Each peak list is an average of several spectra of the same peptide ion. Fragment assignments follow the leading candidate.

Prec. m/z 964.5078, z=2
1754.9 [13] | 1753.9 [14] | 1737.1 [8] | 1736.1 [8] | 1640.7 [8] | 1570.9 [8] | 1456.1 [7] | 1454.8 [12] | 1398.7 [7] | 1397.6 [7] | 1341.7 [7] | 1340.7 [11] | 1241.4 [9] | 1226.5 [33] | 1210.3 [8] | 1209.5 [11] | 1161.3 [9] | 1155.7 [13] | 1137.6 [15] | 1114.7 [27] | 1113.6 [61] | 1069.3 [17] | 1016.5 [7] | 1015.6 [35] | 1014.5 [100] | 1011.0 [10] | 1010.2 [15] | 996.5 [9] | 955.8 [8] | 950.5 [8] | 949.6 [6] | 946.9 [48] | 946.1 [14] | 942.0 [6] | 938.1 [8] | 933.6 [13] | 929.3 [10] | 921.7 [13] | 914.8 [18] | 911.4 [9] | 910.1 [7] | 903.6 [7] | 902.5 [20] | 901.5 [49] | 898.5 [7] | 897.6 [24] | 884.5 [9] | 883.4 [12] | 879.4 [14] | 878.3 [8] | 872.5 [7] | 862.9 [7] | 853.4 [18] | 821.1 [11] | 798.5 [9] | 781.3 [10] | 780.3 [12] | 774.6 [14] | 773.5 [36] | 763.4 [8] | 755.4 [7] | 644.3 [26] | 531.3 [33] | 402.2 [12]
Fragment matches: 402.2 y3 +NLR; 531.3 y4 +E; 644.3 y5 +L; 773.5 y6 +E; 901.5 y7 +Q; 1014.5 y8 +L; 1113.6 y9 +V; 1226.5 y10 +L; 1340.7 y11 +N; 1454.8 y12 +N; 821.1 y14++ +AD; 1155.7 b11; 1397.6 b13 +EL; 1753.9 b16 +ENL; 755.4 y6-H2O; 883.4 y7-H2O; 996.5 y8-H2O; 798.5 b8-NH3; 1137.6 b11-H2O; 1736.1 b16-H2O; 1640.7 b15 or y14; 955.8 parent-H2O++; 774.6 y6 iso1; 902.5 y7 iso1; 1015.6 y8 iso1; 1114.7 y9 iso1; 1341.7 y11 iso1; 1398.7 b13 iso1; 1737.1 b16-H2O iso1; 1754.9 b16 iso1
Best match: VSTADNNLVLQELENLR (near certain)
Elemental formula: C81H138N24O30

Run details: Sample from Schizosaccharomyces pombe. Fragmentation was done with CID. Low-resolution MS/MS; allow 0.5 m/z on fragment masses.